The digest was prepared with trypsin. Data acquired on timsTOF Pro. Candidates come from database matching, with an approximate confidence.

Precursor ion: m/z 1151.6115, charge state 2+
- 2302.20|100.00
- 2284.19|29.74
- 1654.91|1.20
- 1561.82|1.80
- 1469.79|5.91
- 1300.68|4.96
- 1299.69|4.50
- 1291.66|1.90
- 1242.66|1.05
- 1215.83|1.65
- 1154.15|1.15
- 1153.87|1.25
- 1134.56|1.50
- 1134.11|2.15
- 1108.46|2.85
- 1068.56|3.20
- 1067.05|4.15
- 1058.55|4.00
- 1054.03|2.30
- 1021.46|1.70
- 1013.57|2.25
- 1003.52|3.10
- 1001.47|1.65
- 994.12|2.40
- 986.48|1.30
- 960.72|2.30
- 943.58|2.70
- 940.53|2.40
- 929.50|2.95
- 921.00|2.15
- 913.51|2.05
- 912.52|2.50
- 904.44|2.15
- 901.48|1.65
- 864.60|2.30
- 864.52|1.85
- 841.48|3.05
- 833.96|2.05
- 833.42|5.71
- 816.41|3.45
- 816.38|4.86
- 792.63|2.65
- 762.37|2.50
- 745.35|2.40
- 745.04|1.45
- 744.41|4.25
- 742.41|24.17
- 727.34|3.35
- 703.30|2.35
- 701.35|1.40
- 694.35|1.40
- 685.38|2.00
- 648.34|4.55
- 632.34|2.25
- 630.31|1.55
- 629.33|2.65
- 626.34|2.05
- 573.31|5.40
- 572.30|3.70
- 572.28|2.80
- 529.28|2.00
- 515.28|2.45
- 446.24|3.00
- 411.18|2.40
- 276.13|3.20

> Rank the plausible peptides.
AVFQTTNAGLGQTTAVGIGGDPVK
Conf.: 0.99

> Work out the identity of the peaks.
515.28 (y5); 572.30 (y6); 685.38 (y7); 742.41 (y8); 841.48 (y9); 912.52 (y10); 1013.57 (y11); 1242.66 (y13); 1299.69 (y14); 1469.79 (y16); 446.24 (b4); 648.34 (b6); 762.37 (b7); 833.42 (b8); 1003.52 (b10); 529.28 (b5-H2O); 630.31 (b6-H2O); 745.35 (b7-NH3); 816.38 (b8-NH3); 986.48 (b10-NH3); 2302.20 (precursor)

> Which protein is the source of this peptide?
Succinate--CoA ligase [ADP-forming] subunit alpha (sucD, A0A0H3C3C4), residues 161 to 184.

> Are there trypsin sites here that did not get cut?
None were missed.

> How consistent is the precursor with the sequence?
The m/z calculates to 1151.6055, so the error is +5.2 ppm.